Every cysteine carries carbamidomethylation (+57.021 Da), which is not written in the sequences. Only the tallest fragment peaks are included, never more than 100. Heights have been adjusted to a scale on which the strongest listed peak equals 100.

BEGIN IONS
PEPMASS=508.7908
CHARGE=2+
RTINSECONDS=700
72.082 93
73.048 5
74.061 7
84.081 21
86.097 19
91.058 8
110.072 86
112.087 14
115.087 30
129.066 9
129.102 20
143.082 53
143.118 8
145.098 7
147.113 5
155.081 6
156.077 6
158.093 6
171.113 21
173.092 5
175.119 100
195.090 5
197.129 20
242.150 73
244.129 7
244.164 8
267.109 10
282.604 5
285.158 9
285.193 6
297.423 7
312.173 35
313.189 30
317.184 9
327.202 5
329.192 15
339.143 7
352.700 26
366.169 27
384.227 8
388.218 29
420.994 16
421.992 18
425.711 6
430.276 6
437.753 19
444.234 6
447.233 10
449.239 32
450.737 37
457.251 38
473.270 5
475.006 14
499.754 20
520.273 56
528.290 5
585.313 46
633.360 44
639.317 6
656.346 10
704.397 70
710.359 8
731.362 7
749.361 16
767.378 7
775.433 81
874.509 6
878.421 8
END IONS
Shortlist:
- AAVAALAHHR [99%]
Modifications: none; Chemical formula: C44H73N17O11; Monoisotopic mass: 1015.5675 Da; Precursor error: -0.5 ppm; Share of listed intensity explained: 66%; Protein match: Uncharacterized protein (FRAAL0642, Q0RSY8); Location: 89-98; Protein's organism: Frankia alni; Measured neutral mass: 1015.567 Da
What each peak is: 72.082: immonium V, 86.097: immonium L/I, 110.072: immonium H, 112.087: immonium R-NH3, 115.087: a2+, 143.082: b2+, 143.118: int. AV-CO, 158.093: y1-NH3+, 171.113: int. AV, 175.119: y1+, 242.150: b3+, 285.193: a4+, 312.173: y2+, 313.189: b4+, 317.184: y5++, 327.202: int. AALA, 352.700: y6++, 384.227: b5+, 388.218: y7++, 437.753: y8++, 449.239: y3+, 473.270: y9++, 520.273: y4+, 633.360: y5+, 704.397: y6+, 775.433: y7+, 874.509: y8+

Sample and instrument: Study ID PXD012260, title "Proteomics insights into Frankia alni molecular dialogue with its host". Sample species: Frankia alni ACN14a. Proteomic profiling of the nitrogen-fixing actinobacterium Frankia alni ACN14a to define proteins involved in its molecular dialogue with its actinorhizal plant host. The sample: strain: ACN14a. Enzyme: trypsin. The instrument in this experiment was Q Exactive.